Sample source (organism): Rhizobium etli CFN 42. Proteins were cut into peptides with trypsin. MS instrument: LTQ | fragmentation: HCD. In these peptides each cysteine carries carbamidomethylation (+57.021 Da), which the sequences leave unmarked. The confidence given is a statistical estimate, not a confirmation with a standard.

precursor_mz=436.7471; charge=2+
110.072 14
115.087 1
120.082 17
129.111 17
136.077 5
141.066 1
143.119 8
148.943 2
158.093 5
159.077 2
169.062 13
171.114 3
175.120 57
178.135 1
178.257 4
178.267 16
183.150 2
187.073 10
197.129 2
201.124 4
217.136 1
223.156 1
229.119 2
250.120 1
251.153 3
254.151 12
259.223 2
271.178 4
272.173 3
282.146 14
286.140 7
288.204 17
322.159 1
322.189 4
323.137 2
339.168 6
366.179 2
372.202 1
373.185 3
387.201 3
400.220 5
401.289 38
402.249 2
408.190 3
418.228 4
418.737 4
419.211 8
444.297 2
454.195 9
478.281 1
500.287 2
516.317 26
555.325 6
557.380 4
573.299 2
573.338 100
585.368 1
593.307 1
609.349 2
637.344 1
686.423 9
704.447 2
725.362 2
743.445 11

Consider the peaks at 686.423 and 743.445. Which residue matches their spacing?
Between the peaks lies a gap of 57.022, matching glycine (G), for which the residue mass is 57.021.

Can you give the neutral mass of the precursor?
Multiplying (m/z − 1.00728) by 2 gives a neutral mass of 871.480 Da.

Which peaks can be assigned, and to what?
mz,ion
175.120,y1 +R
288.204,y2 +L
401.289,y3 +L
516.317,y4 +D
573.338,y5 +G
686.423,y6 +L
743.445,y7 +G
187.073,b2 +EG
158.093,y1-NH3
271.178,y2-NH3
555.325,y5-H2O
169.062,b2-H2O
282.146,b3-H2O
339.168,b4-H2O
454.195,b5-H2O
159.077,a2
143.119,int GL-CO
171.114,int GL
201.124,int DL-CO
229.119,int DL
286.140,int LGD

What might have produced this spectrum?
EGLGDLLR [very strong, 99%]